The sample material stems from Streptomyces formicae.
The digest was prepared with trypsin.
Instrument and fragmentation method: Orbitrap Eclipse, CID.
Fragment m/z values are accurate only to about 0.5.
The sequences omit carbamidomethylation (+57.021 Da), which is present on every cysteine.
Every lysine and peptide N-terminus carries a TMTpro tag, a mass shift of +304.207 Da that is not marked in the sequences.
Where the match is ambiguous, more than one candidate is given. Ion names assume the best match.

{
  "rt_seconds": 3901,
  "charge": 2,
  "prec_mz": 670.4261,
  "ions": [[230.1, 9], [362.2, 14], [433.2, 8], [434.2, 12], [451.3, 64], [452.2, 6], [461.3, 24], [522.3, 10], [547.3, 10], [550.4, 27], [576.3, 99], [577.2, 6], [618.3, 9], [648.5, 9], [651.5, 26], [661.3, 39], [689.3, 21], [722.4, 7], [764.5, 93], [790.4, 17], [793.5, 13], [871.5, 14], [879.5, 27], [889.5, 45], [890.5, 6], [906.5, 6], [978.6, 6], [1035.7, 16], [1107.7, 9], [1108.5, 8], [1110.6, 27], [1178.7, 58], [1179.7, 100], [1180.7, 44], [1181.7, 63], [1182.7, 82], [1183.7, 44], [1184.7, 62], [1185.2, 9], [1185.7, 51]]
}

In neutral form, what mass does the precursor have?
In daltons, 1338.838, from (m/z − 1.00728) × 2.

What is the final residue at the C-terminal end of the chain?
Lysine, written K.

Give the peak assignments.
ion	m/z
y1 +K	451.3
y2 +V	550.4
y3 +T	651.5
y4 +L	764.5
y5 +D	879.5
y6 +V	978.6
b1 +G	362.2
b2 +V	461.3
b3 +D	576.3
b4 +L	689.3
b5 +T	790.4
b6 +V	889.5
y1-NH3	434.2
b6-H2O	871.5
precursor-H2O++	661.3
y1 isotope	452.2
b3 isotope	577.2
b6 isotope	890.5

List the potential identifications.
* GVDLTVK (near certain)